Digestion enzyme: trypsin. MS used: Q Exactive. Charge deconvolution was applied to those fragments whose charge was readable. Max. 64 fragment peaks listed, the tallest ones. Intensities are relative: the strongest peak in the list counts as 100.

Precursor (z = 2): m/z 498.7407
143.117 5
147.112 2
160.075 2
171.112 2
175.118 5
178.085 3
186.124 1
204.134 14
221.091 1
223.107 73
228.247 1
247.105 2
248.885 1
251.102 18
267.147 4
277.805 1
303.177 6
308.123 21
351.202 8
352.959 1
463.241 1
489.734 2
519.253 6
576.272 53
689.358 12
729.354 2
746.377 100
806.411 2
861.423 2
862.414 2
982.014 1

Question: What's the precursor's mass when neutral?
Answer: 995.467 Da, found by subtracting 1.00728 from the m/z and multiplying the difference by 2.

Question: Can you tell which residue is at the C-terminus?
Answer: The residue is arginine (R).

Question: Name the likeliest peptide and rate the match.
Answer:
  SYGLGSEQR (prob. 0.99)

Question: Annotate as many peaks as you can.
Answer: y7 at 746.38, a2 at 223.11, y5 at 576.27, b3 at 308.12, b2 at 251.10, y6 at 689.36, y2 at 303.18, y4 at 519.25, internal GL-CO at 143.12, y1 at 175.12, y7-NH3 at 729.35, prec-H2O^2 at 489.73, internal GL at 171.11, internal YG at 221.09

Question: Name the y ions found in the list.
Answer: y1, y2, y4, y5, y6 and y7.

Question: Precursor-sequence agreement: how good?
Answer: Referenced to the computed m/z of 498.7409, the error is -0.4 ppm.

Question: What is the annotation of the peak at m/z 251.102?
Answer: Assignment for m/z 251.102: b2, i.e. the first 2 residues (SY), charge 1+.

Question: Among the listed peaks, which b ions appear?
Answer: b2 and b3.